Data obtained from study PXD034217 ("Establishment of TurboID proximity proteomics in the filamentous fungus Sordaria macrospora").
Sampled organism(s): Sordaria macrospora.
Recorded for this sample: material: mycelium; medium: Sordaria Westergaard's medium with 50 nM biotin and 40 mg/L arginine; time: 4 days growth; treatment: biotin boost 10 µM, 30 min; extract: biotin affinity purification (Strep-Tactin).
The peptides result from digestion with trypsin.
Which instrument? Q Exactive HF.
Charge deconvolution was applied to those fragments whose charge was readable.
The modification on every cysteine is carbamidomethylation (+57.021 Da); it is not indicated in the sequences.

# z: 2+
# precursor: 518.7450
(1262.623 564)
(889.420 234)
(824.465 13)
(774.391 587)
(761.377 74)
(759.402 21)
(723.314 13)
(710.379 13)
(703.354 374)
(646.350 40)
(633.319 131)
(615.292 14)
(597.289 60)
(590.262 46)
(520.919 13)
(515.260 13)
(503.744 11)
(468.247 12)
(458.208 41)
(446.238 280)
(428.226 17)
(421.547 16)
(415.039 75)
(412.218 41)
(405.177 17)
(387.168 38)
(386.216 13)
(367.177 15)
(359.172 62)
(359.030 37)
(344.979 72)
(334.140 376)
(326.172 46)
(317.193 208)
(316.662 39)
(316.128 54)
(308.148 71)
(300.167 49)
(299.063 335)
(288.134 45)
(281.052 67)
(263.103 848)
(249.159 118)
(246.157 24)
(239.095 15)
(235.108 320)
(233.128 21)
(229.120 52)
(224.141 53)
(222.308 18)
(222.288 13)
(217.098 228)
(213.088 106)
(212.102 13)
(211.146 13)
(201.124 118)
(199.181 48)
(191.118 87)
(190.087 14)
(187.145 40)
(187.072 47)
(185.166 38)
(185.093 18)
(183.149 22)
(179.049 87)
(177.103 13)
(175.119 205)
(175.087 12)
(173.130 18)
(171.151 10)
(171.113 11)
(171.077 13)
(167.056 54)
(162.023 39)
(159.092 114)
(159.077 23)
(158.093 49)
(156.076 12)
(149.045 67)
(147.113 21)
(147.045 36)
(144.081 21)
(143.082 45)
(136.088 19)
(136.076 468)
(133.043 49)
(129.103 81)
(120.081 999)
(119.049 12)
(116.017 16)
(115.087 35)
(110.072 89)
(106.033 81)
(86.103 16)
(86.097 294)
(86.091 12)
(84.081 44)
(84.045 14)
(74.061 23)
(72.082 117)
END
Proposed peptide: FDAAWEAAR
Probability: 99%
Could also be: none in contention
Modifications: none
Chemical formula: C47H65N13O14
Precursor error: -1.9 ppm
Intensity explained: 53%
Cleavages seen: 8 of 8
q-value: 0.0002
Protein: Uricase (SMACR_02127, A0A8S8ZWE1)
Species: Sordaria macrospora
Precursor neutral mass: 1035.475 Da
Ion assignments: 120.08 (imm(F)), 263.10 (b2), 774.39 (y7), 334.14 (b3), 703.35 (y6), 235.11 (a2), 446.24 (y4), 889.42 (y8), 317.19 (y3), 175.12 (y1), 159.09 (imm(W)), 308.15 (y5-NH3²⁺), 316.13 (b3-H2O), 158.09 (y1-NH3), 300.17 (y3-NH3), 187.07 (DA internal), 143.08 (AA internal), 458.21 (AAWE internal), 316.66 (y5²⁺), 387.17 (b4-H2O), 115.09 (AA-CO internal), 246.16 (y2), 159.08 (DA-CO internal), 405.18 (b4), 428.23 (y4-H2O), 615.29 (y5-NH3), 84.05 (imm(E-H2O))